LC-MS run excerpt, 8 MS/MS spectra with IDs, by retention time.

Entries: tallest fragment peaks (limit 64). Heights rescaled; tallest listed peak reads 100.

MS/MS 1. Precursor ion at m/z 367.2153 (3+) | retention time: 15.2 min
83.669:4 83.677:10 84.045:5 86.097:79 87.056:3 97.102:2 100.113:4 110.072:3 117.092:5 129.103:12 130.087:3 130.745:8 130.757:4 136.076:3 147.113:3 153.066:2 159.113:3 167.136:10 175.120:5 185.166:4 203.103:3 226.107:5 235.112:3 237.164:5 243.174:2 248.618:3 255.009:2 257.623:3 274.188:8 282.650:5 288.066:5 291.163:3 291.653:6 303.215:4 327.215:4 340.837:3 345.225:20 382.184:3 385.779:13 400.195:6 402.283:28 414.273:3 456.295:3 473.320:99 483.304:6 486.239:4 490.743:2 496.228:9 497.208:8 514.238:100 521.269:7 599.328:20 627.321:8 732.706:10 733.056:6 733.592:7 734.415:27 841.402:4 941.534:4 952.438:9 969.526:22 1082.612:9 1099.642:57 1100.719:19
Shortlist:
* ERNNIAVRK (firm, 99%)
Formula: C45H82N18O14; Share of listed intensity explained: 62%; Observed mass: 1098.624 Da
Matched peaks: 84.045 [imm(E-18)], 86.097 [imm(L/I)], 87.056 [imm(N)], 129.103 [y1-18], 130.087 [y1-17], 147.113 [y1], 237.164 [y4^2], 248.618 [b4-18^2], 257.623 [b4^2], 303.215 [y2], 327.215 [AVR internal], 382.184 [b3-18], 400.195 [b3], 402.283 [y3], 456.295 [y4-17], 473.320 [y4], 486.239 [a4], 496.228 [b4-18], 497.208 [b4-17], 514.238 [b4], 599.328 [a5], 627.321 [b5], 1099.642 [p]

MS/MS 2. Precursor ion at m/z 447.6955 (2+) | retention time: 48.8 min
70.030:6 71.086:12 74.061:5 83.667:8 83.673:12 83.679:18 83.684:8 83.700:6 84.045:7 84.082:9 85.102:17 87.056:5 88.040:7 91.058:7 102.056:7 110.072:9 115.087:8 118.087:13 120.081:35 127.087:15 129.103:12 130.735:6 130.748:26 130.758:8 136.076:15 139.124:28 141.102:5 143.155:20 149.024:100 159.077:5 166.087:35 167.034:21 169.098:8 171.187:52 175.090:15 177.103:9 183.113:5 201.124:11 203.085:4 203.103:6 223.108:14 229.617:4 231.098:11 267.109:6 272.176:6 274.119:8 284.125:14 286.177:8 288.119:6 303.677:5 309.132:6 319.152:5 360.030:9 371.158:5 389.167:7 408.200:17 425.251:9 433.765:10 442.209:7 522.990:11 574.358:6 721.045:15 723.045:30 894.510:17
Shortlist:
* TEGTPADGF (good, 90%)
Formula: C38H55N9O16; Share of listed intensity explained: 17%; Protein: Core histone macro-H2A.1 (MACROH2A1, O75367); Observed mass: 893.376 Da
Matched peaks: 74.061 [a1], 84.045 [imm(E-18)], 88.040 [imm(D)], 102.056 [imm(E)], 120.081 [imm(F)], 166.087 [y1], 203.103 [a2], 223.108 [y2], 231.098 [b2], 288.119 [b3], 371.158 [b4-18], 389.167 [b4]

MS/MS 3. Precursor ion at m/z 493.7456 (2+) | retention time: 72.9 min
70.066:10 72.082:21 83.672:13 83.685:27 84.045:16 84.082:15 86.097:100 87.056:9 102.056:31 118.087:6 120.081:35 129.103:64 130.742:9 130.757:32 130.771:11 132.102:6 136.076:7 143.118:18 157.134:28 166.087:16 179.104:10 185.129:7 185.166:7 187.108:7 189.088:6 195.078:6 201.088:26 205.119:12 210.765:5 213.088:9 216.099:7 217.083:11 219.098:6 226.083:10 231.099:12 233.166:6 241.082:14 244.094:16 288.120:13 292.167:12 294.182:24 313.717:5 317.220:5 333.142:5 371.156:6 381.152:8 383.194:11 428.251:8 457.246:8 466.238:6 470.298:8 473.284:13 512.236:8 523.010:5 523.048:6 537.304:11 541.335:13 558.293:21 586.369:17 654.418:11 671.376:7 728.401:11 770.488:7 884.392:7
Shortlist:
* EEGLTYKF (firm, 99%)
Formula: C46H67N9O15; Share of listed intensity explained: 37%; Protein: RRP12-like protein (RRP12, Q5JTH9); Observed mass: 985.477 Da
Matched peaks: 84.045 [imm(E-18)], 84.082 [imm(K-17)], 86.097 [imm(L/I)], 102.056 [a1], 120.081 [imm(F)], 136.076 [imm(Y)], 166.087 [y1], 231.099 [a2], 241.082 [b2-18], 288.120 [a3], 294.182 [y2], 457.246 [y3], 512.236 [b5-18], 558.293 [y4], 671.376 [y5], 728.401 [y6]

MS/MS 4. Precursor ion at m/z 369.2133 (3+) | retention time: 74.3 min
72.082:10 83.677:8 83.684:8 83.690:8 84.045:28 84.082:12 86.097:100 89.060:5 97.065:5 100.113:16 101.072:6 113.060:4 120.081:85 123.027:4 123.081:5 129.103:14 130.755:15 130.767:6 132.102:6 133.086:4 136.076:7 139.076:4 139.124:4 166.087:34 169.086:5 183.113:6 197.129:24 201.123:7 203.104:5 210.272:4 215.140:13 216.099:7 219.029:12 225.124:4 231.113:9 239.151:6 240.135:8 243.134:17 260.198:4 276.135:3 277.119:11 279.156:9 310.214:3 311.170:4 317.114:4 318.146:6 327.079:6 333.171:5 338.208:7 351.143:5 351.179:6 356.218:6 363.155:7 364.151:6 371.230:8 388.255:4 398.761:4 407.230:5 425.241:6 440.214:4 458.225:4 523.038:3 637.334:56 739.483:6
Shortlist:
* KEAEFLQKL (firm, 99%)
Formula: C51H84N12O15; Share of listed intensity explained: 39%; Observed mass: 1104.618 Da
Matched peaks: 84.045 [imm(E-18)], 84.082 [imm(K-17)], 86.097 [imm(L/I)], 101.072 [imm(Q)], 120.081 [imm(F)], 132.102 [y1], 240.135 [b2-18], 260.198 [y2], 311.170 [b3-18], 351.179 [b6-17^2], 371.230 [y3-17], 388.255 [y3], 440.214 [b4-18], 458.225 [b4]

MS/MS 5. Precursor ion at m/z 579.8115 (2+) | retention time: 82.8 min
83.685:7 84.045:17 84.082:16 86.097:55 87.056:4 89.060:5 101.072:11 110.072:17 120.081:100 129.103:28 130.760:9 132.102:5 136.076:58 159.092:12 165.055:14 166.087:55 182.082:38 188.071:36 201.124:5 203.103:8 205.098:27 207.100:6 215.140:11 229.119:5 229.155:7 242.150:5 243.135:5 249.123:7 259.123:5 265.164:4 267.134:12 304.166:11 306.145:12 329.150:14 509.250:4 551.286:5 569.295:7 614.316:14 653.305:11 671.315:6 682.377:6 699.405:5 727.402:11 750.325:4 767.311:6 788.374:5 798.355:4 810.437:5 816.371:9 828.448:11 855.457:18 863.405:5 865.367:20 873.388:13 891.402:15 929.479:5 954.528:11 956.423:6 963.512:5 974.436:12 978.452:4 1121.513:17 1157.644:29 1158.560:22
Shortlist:
* KEEQVIQVW (firm, 99%)
Formula: C53H83N13O16; Share of listed intensity explained: 23%; Protein: Protein PRRC2C (PRRC2C, Q9Y520); Observed mass: 1157.608 Da
Matched peaks: 84.045 [imm(E-18)], 84.082 [imm(K-17)], 86.097 [imm(L/I)], 101.072 [imm(Q)], 159.092 [imm(W)], 205.098 [y1], 249.123 [b4-18^2], 304.166 [y2], 614.316 [b5], 699.405 [a6], 727.402 [b6], 855.457 [b7], 954.528 [b8]

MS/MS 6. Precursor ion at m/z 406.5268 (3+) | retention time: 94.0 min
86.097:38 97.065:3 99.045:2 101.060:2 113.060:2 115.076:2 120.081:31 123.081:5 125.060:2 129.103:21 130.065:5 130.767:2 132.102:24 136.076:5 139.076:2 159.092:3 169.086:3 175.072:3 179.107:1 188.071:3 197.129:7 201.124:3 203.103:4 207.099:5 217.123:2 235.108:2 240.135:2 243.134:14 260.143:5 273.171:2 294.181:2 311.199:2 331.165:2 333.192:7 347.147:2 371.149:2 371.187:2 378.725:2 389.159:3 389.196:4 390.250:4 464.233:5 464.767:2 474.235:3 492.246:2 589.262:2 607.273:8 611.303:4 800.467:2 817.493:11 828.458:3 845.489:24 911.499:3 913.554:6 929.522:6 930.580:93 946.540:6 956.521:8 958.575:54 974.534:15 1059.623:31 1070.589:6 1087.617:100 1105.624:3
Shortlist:
* KEFSDFMKW (good, 90%)
Formula: C58H80N12O15S; Share of listed intensity explained: 11%; Protein: UDP-sugar transporter protein SLC35A5 (SLC35A5, Q9BS91); Observed mass: 1216.559 Da
Matched peaks: 120.081 [imm(F)], 159.092 [imm(W)], 240.135 [b2-18], 333.192 [y2], 464.233 [y3], 474.235 [b4-18], 492.246 [b4], 589.262 [b5-18], 607.273 [b5], 611.303 [y4]

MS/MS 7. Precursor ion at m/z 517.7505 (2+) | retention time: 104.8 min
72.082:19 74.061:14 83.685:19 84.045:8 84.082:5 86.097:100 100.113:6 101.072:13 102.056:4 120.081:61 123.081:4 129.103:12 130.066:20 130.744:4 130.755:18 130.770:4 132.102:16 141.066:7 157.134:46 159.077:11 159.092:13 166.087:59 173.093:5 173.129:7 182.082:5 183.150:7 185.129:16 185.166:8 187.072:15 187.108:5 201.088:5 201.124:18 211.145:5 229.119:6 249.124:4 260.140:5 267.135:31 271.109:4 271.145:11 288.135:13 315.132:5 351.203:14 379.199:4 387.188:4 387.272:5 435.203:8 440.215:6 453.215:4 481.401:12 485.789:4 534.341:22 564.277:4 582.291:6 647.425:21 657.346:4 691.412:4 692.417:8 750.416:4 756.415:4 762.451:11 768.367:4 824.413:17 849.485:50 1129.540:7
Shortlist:
* GEQGPIWTF (firm, 99%)
Formula: C49H67N11O14; Share of listed intensity explained: 42%; Protein: Serine/threonine-protein kinase 25 (STK25, O00506); Observed mass: 1033.486 Da
Matched peaks: 74.061 [imm(T)], 84.045 [imm(E-18)], 86.097 [imm(L/I)], 101.072 [imm(Q)], 102.056 [imm(E)], 120.081 [imm(F)], 159.077 [a2], 159.092 [imm(W)], 166.087 [y1], 187.072 [b2], 249.124 [y2-18], 267.135 [y2], 315.132 [b3], 435.203 [y3-18], 453.215 [y3], 564.277 [b6-18], 582.291 [b6], 768.367 [b7]

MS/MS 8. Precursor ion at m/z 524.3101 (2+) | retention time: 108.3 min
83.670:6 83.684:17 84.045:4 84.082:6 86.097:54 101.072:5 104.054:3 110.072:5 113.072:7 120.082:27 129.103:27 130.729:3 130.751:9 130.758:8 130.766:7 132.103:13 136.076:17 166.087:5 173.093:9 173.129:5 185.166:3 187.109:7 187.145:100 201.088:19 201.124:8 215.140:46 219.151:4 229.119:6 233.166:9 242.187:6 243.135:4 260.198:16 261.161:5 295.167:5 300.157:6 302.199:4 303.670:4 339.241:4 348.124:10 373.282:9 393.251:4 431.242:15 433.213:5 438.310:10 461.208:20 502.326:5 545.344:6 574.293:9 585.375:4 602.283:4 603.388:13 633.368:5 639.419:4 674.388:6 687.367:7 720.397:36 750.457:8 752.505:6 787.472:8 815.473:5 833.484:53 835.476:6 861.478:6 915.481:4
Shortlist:
* TLLSMEIKL (firm, 99%)
Formula: C47H86N10O14S; Share of listed intensity explained: 54%; Protein: Engulfment and cell motility protein 1 (ELMO1, Q92556); Observed mass: 1046.606 Da
Matched peaks: 84.045 [imm(E-18)], 84.082 [imm(K-17)], 86.097 [imm(L/I)], 104.054 [imm(M)], 132.103 [y1], 173.129 [LS-28 internal], 187.145 [a2], 201.124 [LS internal], 215.140 [b2], 242.187 [y2-18], 243.135 [EI internal], 260.198 [y2], 348.124 [SME internal], 373.282 [y3], 461.208 [LSME internal], 502.326 [y4], 633.368 [y5], 720.397 [y6], 815.473 [y7-18], 833.484 [y7]
Probably co-isolated: AEVFPLKVF, charge 2, m/z 525.31; its peaks: 166.087 [y1], 201.088 [b2], 300.157 [b3], 393.251 [y3], 603.388 [y5], 750.457 [y6]

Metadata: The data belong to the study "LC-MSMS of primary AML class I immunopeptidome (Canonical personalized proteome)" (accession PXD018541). Organism(s): Homo sapiens. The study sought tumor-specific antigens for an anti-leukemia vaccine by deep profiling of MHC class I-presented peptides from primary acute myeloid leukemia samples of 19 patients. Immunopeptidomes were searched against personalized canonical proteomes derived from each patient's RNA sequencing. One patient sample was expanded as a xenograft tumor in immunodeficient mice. Recorded for this sample: material: xenograft tumor from NSG mouse; clinical group: acute myeloid leukemia; extract: MHC class I peptides. Note that the peptides were measured with no protease digestion. Data were collected on Q Exactive HF.